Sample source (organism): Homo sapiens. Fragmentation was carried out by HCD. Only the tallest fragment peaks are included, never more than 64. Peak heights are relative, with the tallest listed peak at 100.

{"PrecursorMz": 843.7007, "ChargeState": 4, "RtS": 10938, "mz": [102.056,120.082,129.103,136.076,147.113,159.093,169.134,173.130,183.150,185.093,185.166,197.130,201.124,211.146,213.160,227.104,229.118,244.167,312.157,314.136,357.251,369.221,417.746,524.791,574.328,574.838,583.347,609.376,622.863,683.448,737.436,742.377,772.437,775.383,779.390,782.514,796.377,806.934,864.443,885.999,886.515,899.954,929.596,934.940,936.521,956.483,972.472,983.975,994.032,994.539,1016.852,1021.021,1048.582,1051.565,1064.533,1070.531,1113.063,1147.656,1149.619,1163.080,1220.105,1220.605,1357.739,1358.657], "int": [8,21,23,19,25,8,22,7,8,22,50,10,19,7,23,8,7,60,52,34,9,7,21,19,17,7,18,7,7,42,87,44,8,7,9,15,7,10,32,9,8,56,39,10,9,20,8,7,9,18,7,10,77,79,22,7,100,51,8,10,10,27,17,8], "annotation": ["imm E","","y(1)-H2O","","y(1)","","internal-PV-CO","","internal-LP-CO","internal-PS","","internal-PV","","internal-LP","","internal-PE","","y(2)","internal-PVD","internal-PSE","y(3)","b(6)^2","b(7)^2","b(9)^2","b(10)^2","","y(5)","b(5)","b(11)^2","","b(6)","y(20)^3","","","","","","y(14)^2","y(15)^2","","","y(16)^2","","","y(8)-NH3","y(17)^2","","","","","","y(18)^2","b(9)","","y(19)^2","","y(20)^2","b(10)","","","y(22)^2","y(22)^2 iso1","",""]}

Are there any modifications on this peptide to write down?
No modifications to list.

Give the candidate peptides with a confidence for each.
LRLPEQPVDVPSEIADSSMTRPQELPELPK, almost certain, 99%